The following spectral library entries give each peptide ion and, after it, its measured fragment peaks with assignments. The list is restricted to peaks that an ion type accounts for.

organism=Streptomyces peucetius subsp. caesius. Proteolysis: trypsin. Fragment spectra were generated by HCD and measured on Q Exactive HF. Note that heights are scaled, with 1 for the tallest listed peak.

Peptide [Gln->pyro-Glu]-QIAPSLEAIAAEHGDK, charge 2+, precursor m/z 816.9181
129.102/0.28 (y1-H2O),130.086/0.10 (y1-NH3),
147.113/0.21 (y1),157.097/0.49 (PS-CO internal),
167.082/0.70 (PS-H2O internal),169.096/0.10 (AP internal),
185.092/0.58 (PS internal),197.128/0.17 (a2),
201.123/0.12 (SL internal),280.165/0.43 (PSL-H2O internal),
296.160/0.12 (b3),298.176/0.21 (PSL internal),
314.171/0.14 (LEA internal),319.160/0.22 (y3),
393.210/0.11 (b4),427.219/0.66 (PSLE internal),
456.220/0.58 (y4),462.235/0.51 (b5-H2O),
480.245/0.41 (b5),498.256/0.50 (PSLEA internal),
575.321/0.21 (b6-H2O),585.265/0.23 (y5),
593.322/0.12 (b6),611.340/0.15 (PSLEAI internal),
656.299/0.43 (y6),669.339/0.39 (y13++),
709.320/0.12 (y7-H2O),722.363/0.13 (b7),
727.337/1.00 (y7),765.419/0.10 (a8),
793.402/0.11 (b8),840.421/0.60 (y8),
911.456/0.91 (y9),1022.492/0.22 (y10-H2O),
1040.500/0.91 (y10),1153.584/0.39 (y11),
1240.614/0.32 (y12),1337.670/0.19 (y13)
Estimated probability: 99%